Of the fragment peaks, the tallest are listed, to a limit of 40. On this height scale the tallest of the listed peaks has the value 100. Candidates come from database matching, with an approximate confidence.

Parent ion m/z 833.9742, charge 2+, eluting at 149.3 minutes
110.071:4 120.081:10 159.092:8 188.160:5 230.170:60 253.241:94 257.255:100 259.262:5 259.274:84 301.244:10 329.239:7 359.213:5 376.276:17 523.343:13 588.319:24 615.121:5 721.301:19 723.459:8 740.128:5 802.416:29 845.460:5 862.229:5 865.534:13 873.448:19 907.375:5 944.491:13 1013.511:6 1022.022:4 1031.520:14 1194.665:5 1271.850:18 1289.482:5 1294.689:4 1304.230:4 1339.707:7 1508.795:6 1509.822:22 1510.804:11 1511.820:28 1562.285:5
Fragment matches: 376.276 y1, 523.343 y2, 723.459 y4, 865.534 y6, 1194.665 y9, 329.239 b1, 588.319 b4, 802.416 b6, 873.448 b7, 944.491 b8, 1031.520 b9, 1013.511 b9-H2O, 301.244 a1, 845.460 a7, 120.081 imm F, 230.170 cleaved tag
Match: (+229.16)-VGSDVDAASLFK(+229.16)
Probability: 99%
Other possibilities: none
Modified residues: a TMT 6/10/11-plex tag on the N-terminus and a TMT 6/10/11-plex tag on K12
Chemical formula: C69[13C]8H125N15[15N]2O23
Explained intensity: 36%
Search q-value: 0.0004
Precursor neutral mass: 1665.934 Da

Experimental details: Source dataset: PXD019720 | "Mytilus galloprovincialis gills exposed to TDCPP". The analysed material came from Mytilus galloprovincialis. Experimental condition: run type: fraction series; material: gills; mixed conditions: control, solvent control (acetone) and TDCPP 10 µg/L at 7 and 28 days; extract: high pH reversed-phase peptide fraction; fraction: fraction 5. The digest was prepared with trypsin. These spectra were measured on LTQ Orbitrap Elite.